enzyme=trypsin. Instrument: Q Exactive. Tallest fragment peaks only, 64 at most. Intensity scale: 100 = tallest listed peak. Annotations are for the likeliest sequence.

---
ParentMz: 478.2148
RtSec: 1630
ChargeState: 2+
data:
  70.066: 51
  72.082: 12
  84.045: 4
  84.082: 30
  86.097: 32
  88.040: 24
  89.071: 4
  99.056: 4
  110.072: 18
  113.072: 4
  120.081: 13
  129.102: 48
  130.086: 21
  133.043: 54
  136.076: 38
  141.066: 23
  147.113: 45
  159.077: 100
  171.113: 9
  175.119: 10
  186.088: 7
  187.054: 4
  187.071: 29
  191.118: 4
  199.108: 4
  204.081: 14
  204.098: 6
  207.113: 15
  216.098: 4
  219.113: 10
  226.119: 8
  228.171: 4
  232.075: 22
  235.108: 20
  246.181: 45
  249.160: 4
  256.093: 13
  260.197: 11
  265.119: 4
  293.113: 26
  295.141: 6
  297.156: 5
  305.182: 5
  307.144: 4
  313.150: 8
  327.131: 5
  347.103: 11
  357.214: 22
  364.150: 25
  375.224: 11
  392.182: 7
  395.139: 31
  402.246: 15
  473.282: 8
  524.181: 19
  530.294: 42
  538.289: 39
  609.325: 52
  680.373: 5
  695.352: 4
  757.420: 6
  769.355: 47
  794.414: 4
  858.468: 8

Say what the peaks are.
147.11  y1
246.18  y2
375.22  y3
538.29  y4
609.33  y5
769.36  y6
187.07  b2
347.10  b3
129.10  y1-H2O
130.09  y1-NH3
228.17  y2-H2O
357.21  y3-H2O
88.04  a1
159.08  a2
204.08  int(AC[Carbamidomethyl]-CO)
207.11  int(AY-CO)
232.08  int(AC[Carbamidomethyl])
235.11  int(AY)
265.12  int(YE-CO)
293.11  int(YE)
364.15  int(AYE)
392.18  int(YEV)
395.14  int(C[Carbamidomethyl]AY)
524.18  int(C[Carbamidomethyl]AYE)
72.08  imm. V
84.05  imm. E-H2O
84.08  imm. K-NH3
133.04  imm. C(cam)
136.08  imm. Y

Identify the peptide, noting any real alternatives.
DAC[Carbamidomethyl]AYEVK (prob. 0.99)

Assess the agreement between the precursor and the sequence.
Theoretical m/z = 478.2131, thus error = +3.5 ppm.

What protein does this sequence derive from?
Aspartyl/glutamyl-tRNA(Asn/Gln) amidotransferase subunit B (gatB, A0A0B7GYJ2, Treponema phagedenis), residues 237 to 244.